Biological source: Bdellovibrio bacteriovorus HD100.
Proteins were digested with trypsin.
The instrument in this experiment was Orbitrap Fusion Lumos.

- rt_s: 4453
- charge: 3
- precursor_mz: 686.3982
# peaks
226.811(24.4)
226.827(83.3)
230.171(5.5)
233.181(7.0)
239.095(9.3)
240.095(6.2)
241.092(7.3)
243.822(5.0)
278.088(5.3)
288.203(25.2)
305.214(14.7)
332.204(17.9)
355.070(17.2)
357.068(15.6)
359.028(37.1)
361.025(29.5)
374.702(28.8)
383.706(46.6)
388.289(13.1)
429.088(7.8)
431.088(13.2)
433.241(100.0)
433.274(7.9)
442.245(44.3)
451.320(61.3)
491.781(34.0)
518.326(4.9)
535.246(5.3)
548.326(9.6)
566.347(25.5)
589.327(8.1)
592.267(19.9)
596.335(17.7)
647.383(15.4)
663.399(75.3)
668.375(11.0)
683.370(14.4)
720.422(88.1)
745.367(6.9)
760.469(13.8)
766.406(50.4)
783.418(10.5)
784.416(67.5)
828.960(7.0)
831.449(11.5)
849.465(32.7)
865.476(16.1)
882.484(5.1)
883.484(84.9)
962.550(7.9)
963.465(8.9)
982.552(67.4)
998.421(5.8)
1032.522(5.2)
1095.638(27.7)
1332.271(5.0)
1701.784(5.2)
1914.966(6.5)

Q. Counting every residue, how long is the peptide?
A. 14 residues long.

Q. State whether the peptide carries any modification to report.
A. Yes, as follows: a TMTpro tag on the N-terminus and a TMTpro tag on K14.

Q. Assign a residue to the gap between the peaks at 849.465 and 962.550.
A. The spacing of 113.085 matches leucine or isoleucine (L/I), whose residue mass is 113.084.

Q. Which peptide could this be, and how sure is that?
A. (+304.21)-AGYSTVVLIEGPDK(+304.21)
Estimated confidence: secure, 99%

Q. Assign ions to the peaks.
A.
305.214	whole tag
332.204	y3++
433.274	b2
451.320	y1
566.347	y2
596.335	b3
663.399	y3
683.370	b4
720.422	y4
766.406	b5-H2O
784.416	b5
831.449	y5-H2O
849.465	y5
865.476	b6-H2O
883.484	b6
962.550	y6
982.552	b7
1095.638	b8

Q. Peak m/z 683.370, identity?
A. At m/z 683.370 the ion is b4, which denotes the first 4 residues (AGYS), charge 1+.

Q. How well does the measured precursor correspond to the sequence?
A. Error +1.3 ppm vs. calculated m/z 686.3973.

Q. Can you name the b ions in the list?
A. b2, b3, b4, b5, b6, b7 and b8.

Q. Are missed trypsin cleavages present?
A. Zero.